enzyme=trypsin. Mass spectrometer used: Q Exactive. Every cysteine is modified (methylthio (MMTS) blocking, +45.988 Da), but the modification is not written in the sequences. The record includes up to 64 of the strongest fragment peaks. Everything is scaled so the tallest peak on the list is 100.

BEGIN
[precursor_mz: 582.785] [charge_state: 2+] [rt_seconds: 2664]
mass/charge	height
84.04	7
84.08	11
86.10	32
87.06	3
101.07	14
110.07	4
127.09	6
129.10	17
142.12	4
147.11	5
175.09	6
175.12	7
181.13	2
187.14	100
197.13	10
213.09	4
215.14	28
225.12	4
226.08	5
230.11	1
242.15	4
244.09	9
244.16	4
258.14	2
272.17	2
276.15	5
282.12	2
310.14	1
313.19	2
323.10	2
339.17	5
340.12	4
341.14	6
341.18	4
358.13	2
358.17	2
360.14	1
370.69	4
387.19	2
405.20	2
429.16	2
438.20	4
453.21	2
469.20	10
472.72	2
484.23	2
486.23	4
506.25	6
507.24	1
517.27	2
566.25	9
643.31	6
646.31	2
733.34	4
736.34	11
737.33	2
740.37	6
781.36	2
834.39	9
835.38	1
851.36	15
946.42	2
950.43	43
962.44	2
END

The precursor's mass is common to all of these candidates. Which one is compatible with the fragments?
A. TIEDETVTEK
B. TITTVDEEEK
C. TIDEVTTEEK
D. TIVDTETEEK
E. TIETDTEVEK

Best fit: D

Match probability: 99%
Labelled peaks:
147.11	y1+
276.15	y2+
405.20	y3+
506.25	y4+
736.34	y6+
851.36	y7+
950.43	y8+
215.14	b2+
129.10	y1-H2O+
258.14	y2-H2O+
387.19	y3-H2O+
197.13	b2-H2O+
187.14	a2+
360.14	int ETE
84.04	imm. E-H2O
84.08	imm. K-NH3
86.10	imm. L/I